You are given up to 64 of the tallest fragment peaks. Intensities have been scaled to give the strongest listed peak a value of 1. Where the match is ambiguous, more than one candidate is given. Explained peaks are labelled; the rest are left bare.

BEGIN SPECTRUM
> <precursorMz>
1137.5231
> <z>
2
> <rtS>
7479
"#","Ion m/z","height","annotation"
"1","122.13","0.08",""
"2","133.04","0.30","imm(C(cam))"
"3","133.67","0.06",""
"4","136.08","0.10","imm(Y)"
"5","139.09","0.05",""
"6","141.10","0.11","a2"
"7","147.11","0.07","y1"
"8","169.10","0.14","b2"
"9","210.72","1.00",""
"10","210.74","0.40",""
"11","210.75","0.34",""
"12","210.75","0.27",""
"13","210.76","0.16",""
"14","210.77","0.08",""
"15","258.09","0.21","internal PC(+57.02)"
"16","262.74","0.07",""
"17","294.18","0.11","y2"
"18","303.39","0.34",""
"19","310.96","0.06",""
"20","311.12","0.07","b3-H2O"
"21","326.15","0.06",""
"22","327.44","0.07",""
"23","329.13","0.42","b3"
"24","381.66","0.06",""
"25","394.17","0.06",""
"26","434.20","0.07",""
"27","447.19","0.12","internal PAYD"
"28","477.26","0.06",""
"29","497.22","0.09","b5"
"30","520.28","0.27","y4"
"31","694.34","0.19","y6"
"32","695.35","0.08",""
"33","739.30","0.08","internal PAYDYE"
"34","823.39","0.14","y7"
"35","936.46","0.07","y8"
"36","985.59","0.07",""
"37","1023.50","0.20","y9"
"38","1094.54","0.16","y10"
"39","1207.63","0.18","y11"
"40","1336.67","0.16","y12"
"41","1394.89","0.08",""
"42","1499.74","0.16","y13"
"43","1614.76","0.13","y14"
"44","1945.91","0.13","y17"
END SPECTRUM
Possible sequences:
- APC(+57.02)PAYDYELASLESSPEFK [confident, 99%]
Monoisotopic mass: 2273.0198 Da
Mass error: +5.2 ppm
Cleavages seen: 15 of 19
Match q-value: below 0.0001
Protein match: acid phosphatase (Acph-1, Q8I0P9)
Organism: Drosophila melanogaster
Observed mass: 2273.032 Da
Stretches of unproven order: A1-P2, P4-A5, P17-E18

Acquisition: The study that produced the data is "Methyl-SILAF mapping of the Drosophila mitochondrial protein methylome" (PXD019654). Organism(s): Drosophila melanogaster. For digestion, trypsin was used. Peptides were fragmented with HCD.